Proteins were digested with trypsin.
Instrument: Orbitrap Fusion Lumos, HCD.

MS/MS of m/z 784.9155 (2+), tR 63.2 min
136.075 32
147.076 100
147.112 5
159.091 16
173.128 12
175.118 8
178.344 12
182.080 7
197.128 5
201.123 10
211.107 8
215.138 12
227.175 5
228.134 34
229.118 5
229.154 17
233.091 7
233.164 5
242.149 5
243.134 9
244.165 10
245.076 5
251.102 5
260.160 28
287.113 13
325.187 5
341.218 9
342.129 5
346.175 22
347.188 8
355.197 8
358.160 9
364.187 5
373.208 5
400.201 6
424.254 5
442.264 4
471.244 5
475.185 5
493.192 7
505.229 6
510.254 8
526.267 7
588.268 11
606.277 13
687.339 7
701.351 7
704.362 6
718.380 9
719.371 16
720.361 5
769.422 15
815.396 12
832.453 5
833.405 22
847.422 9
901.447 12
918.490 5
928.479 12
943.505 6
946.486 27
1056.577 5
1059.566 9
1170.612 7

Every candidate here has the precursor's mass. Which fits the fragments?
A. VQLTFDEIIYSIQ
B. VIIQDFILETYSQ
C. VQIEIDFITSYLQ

Option A, VQLTFDEIIYSIQ.

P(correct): 99%
Identified fragments: 147.076 -> y1; 228.134 -> b2; 136.075 -> Y immonium; 260.160 -> y2; 946.486 -> b8; 833.405 -> b7; 346.175 -> int. IYS-18; 215.138 -> int. LT; 928.479 -> b8-18; 815.396 -> b7-18; 173.128 -> int. SI-28; 201.123 -> int. SI; 341.218 -> b3; 243.134 -> y2-17; 358.160 -> int. DEI; 1059.566 -> b9; 510.254 -> y4; 347.188 -> y3; 211.107 -> b2-17; 493.192 -> int. TFDE; 233.091 -> int. YS-18; 687.339 -> b6-17; 505.229 -> int. FDEI; 704.362 -> b6; 227.175 -> int. II; 242.149 -> y2-18; 251.102 -> int. YS; 918.490 -> a8; 424.254 -> b4-18; 364.187 -> int. IYS; 245.076 -> int. DE; 471.244 -> int. DEII; 197.128 -> int. LT-18; 442.264 -> b4